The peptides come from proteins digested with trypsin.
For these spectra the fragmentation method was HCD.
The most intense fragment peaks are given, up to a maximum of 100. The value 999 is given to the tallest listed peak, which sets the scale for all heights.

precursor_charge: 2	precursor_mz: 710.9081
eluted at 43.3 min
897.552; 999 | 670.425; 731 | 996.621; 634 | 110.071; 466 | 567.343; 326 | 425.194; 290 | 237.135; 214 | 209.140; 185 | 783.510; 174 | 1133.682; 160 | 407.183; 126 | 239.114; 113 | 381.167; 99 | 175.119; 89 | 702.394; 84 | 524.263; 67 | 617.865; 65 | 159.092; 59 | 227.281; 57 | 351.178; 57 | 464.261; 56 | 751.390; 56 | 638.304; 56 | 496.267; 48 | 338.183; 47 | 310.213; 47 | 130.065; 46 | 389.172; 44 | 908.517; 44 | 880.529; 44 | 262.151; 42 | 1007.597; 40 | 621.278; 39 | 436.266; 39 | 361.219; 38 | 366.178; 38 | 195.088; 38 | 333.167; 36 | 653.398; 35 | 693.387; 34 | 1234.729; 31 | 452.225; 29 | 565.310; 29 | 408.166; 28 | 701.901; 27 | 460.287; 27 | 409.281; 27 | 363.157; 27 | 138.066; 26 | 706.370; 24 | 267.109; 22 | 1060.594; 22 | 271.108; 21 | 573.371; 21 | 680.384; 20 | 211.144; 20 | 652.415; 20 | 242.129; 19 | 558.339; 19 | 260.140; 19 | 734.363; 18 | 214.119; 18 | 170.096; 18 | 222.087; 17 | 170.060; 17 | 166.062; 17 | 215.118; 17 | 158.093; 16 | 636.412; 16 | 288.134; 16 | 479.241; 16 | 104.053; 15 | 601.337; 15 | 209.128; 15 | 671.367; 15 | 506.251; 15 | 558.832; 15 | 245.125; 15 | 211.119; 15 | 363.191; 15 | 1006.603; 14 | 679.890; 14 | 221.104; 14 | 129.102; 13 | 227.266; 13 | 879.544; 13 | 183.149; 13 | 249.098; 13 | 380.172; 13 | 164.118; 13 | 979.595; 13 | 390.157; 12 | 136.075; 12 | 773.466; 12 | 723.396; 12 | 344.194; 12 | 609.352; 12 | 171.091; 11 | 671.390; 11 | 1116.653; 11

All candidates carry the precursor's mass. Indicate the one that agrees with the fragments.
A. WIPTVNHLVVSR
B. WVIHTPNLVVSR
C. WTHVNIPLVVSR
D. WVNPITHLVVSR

Final answer: C, WTHVNIPLVVSR.

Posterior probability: 99%
Assigned peaks: 110.07 (immonium H) | 158.09 (y1-NH3) | 159.09 (immonium W) | 175.12 (y1) | 183.15 (IP-CO internal) | 209.14 (HV-CO internal) | 211.12 (TH-CO internal) | 211.14 (IP internal) | 214.12 (VN internal) | 221.10 (TH-H2O internal) | 237.14 (HV internal) | 239.11 (TH internal) | 245.13 (y2-NH3) | 260.14 (a2) | 262.15 (y2) | 288.13 (b2) | 310.21 (PLV internal) | 338.18 (THV internal) | 344.19 (y3-NH3) | 351.18 (HVN internal) | 361.22 (y3) | 407.18 (b3-H2O) | 409.28 (PLVV internal) | 425.19 (b3) | 452.23 (THVN internal) | 460.29 (y4) | 464.26 (HVNI internal) | 496.27 (a4) | 506.25 (b4-H2O) | 524.26 (b4) | 558.34 (y10-H2O++) | 558.83 (y10-NH3++) | 567.34 (y10++) | 573.37 (y5) | 609.35 (y11-NH3++) | 617.87 (y11++) | 621.28 (b5-NH3) | 638.30 (b5) | 652.42 (y6-H2O) | 653.40 (y6-NH3) | 670.43 (y6) | 701.90 (precursor-H2O++) | 702.39 (precursor-NH3++) | 723.40 (a6) | 734.36 (b6-NH3) | 751.39 (b6) | 783.51 (y7) | 879.54 (y8-H2O) | 880.53 (y8-NH3) | 897.55 (y8) | 979.60 (y9-NH3) | 996.62 (y9) | 1060.59 (b9) | 1116.65 (y10-NH3) | 1133.68 (y10) | 1234.73 (y11)